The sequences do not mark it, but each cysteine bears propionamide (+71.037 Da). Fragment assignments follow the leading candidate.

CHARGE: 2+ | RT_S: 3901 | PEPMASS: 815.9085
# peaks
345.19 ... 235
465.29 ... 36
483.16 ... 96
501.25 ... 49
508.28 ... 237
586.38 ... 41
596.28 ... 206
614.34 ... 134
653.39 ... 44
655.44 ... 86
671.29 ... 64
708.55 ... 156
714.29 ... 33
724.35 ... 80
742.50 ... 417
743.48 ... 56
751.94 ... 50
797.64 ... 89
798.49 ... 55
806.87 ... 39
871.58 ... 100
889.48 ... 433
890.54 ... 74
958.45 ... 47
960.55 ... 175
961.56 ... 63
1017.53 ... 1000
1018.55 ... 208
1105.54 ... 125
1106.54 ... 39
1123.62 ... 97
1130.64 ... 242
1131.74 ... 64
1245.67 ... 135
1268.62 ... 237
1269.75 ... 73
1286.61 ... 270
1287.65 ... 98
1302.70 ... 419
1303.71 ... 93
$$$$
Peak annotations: 345.19 = y3, 508.28 = y4, 655.44 = y5, 960.55 = y8, 1017.53 = y9, 1130.64 = y10, 1245.67 = y11, 1302.70 = y12, 708.55 = y13++, 751.94 = y14++, 501.25 = b6, 614.34 = b7, 671.29 = b8, 1123.62 = b12, 1286.61 = b13, 483.16 = b6-H2O, 596.28 = b7-H2O, 653.39 = b8-H2O, 958.45 = b11-H2O, 1105.54 = b12-H2O, 1268.62 = b13-H2O, 586.38 = a7, 724.35 = b9-H2O or y6-H2O, 742.50 = y6 or b9, 871.58 = b10-H2O or y7-H2O, 889.48 = y7 or b10, 806.87 = precursor-H2O++, 961.56 = y8 isotope, 1018.55 = y9 isotope, 1106.54 = b12-H2O isotope, 1131.74 = y10 isotope, 1269.75 = b13-H2O isotope, 1287.65 = b13 isotope, 1303.71 = y12 isotope
Top hit: AGSIGDIGAFSFYPTK
Confidence: 0.99
Other contenders: none
PTMs: none | Elemental formula: C76H111N17O23 | Monoisotopic mass: 1629.8039 Da | Explained intensity: 94%

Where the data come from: Recorded for this sample: run type: fraction series; organism: Methanosaeta and Candidatus Velamenicoccus archaeovorus (enrichment culture); material: cells; medium: methanogenic medium with limonene as carbon source; extract: 10 000 S pellet (10kS cells); fraction: gel slice 02. The peptides result from digestion with trypsin. MS instrument: LTQ Orbitrap Velos | fragmentation: CID. Low-resolution MS/MS; allow 0.5 m/z on fragment masses.